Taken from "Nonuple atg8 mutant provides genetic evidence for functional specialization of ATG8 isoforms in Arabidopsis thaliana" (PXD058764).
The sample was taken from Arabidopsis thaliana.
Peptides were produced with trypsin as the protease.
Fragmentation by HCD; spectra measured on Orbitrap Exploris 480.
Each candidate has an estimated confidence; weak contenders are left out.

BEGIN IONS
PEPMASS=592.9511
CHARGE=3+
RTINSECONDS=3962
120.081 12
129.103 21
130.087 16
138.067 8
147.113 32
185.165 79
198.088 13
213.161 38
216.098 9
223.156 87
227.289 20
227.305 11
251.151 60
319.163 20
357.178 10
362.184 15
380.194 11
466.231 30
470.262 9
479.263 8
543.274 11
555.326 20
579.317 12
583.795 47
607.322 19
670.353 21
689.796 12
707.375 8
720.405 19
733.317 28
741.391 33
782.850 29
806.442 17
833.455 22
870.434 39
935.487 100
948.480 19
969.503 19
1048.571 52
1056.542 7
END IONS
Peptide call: IVVSSC[+45.9877]GHDGPFGATGVK, probability 0.90
Mods: methylthio (MMTS) blocking on C6
Mass error: -1.1 ppm
Cleavages seen: 7 of 17
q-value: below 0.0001
Source protein: Thiamine thiazole synthase, chloroplastic (THI1, Q38814)
Taxon: Arabidopsis thaliana
Order taken from the database: I1-V2, S5-G7, G10-V17
Fragment matches:
imm F	120.081
y1-H2O	129.103
y1-NH3	130.087
y1	147.113
a2	185.165
b2	213.161
y10-NH3++	466.231
y11++	543.274
y14++	689.796
y15++	733.317
y16++	782.850
y9	833.455
y10	948.480